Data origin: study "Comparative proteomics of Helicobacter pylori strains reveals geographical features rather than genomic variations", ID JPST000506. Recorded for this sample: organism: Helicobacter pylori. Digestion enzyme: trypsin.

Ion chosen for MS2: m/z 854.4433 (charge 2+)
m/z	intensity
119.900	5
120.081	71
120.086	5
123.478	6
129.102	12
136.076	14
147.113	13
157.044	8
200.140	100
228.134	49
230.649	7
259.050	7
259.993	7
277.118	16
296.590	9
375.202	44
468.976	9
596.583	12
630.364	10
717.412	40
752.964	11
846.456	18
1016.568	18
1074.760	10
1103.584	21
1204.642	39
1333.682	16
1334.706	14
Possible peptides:
  NLFETSGLESGELLAK (very strong)
Modifications: none; Monoisotopic mass: 1706.8727 Da; Intensity explained: 80%; Backbone bonds with an ion: 8 of 15; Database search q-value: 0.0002; Protein: Cytosol aminopeptidase (pepA, O25294); Species: Helicobacter pylori; Precursor neutral mass: 1706.872 Da; Residues whose order the peaks leave open: N1-L2, G7-L8, S10-A15
Annotated peaks:
Imm-F	120.081
y1-H2O	129.102
y1	147.113
a2	200.140
b2	228.134
int. FE	277.118
b3	375.202
y7	717.412
y8	846.456
y10	1016.568
y11	1103.584
y12	1204.642
y13	1333.682
y13 13C	1334.706